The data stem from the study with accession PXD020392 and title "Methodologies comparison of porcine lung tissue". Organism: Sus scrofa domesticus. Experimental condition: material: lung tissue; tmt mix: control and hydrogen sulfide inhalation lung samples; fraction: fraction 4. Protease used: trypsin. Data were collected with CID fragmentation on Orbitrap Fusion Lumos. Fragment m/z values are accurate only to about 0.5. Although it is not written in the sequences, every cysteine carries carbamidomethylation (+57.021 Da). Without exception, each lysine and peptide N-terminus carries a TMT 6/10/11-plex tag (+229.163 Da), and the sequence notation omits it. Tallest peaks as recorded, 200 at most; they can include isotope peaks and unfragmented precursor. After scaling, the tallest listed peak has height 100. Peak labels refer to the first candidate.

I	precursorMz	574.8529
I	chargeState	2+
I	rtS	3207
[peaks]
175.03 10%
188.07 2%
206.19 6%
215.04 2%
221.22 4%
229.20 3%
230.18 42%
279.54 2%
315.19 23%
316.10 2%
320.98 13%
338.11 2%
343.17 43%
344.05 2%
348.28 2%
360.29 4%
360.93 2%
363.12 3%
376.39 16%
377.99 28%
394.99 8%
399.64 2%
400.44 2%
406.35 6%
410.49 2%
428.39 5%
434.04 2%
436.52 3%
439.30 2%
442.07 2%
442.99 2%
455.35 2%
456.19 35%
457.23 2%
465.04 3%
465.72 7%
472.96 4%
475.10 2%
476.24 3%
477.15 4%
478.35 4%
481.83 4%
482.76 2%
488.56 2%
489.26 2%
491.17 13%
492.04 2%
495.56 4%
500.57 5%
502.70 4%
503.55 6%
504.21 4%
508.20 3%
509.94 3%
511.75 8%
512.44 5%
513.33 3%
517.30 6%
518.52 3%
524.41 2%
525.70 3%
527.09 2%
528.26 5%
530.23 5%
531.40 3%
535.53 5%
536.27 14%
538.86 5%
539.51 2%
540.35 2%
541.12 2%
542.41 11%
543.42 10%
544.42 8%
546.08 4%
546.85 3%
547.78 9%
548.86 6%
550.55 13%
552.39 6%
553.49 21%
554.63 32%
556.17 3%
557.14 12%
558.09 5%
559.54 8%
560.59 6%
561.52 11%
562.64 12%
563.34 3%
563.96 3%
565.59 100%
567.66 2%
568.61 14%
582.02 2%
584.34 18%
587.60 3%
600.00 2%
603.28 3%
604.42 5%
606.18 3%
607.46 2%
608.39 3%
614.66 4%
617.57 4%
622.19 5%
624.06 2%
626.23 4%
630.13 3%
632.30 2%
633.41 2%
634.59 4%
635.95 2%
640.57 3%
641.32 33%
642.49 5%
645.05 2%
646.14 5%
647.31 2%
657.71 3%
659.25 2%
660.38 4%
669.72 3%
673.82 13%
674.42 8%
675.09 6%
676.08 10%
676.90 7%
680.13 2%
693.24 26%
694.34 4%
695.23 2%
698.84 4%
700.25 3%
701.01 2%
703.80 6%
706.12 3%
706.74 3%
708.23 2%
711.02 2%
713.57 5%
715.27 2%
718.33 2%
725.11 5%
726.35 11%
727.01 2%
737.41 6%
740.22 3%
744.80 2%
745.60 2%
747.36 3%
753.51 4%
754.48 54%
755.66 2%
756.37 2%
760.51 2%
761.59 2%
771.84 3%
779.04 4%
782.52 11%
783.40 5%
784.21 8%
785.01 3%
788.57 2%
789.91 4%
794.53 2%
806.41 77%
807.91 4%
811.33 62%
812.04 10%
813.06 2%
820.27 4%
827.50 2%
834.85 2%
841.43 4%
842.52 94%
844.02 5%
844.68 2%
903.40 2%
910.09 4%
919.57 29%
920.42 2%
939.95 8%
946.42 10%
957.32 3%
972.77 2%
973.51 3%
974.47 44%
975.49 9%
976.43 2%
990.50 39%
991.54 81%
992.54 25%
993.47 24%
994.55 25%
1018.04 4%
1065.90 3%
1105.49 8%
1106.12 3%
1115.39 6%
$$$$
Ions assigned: 175.03 -> y1; 338.11 -> y2; 508.20 -> y4; 693.24 -> y6; 806.41 -> y7; 343.17 -> b1; 456.19 -> b2; 584.34 -> b3; 641.32 -> b4; 754.48 -> b5; 811.33 -> b6; 974.47 -> b7; 320.98 -> y2-NH3; 377.99 -> y3-NH3; 491.17 -> y4-NH3; 737.41 -> b5-NH3; 315.19 -> a1; 565.59 -> prec-H2O++; 457.23 -> b2 isotope; 492.04 -> y4-NH3 isotope; 642.49 -> b4 isotope; 694.34 -> y6 isotope; 755.66 -> b5 isotope; 975.49 -> b7 isotope
Assignment: LIQGLGYR
Match confidence: 99%
Lower-ranked matches: none
Mods: only the fixed ones | Formula: C50[13C]4H90N13[15N]O13 | Calculated monoisotopic mass: 1147.6916 Da | Precursor mass error: -0.3 ppm | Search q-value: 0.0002 | Precursor neutral mass: 1147.691 Da | Stretches of unproven order: none